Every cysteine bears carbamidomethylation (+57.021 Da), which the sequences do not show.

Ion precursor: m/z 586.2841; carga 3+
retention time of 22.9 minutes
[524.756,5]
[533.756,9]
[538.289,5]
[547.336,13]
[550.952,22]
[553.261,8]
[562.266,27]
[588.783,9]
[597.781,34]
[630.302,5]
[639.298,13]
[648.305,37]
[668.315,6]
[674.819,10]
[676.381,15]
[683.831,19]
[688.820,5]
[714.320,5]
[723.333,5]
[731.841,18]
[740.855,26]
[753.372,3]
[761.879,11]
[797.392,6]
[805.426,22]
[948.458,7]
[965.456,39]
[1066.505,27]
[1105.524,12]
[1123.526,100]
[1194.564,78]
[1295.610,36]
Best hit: YLNATAGTCEEMIKR
ID confidence: toss-up
Other contenders: YLNATAGTCEEMLKR (toss-up)
Mass alone cannot separate the I and L versions.
Precursor neutral mass: 1755.830 Da
Fragment ions for the first candidate: 524.76 (y8-H2O++) | 533.76 (y8++) | 547.34 (y4) | 553.26 (y9-H2O++) | 562.27 (y9++) | 588.78 (y10-H2O++) | 597.78 (y10++) | 639.30 (y11-H2O++) | 648.31 (y11++) | 674.82 (y12-H2O++) | 676.38 (y5) | 683.83 (y12++) | 731.84 (y13-H2O++) | 740.86 (y13++) | 797.39 (y14++) | 805.43 (y6) | 965.46 (y7) | 1066.51 (y8) | 1105.52 (y9-H2O) | 1123.53 (y9) | 1194.56 (y10) | 1295.61 (y11)

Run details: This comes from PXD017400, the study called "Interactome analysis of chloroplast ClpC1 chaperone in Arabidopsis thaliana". Sample organism: Arabidopsis thaliana. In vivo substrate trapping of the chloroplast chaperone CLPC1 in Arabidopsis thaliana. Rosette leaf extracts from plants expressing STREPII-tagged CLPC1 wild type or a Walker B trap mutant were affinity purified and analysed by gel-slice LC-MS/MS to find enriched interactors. Sample details: material: rosette leaf, StrepTactin affinity eluate. Digestion enzyme: trypsin. The peptides were measured on Q Exactive.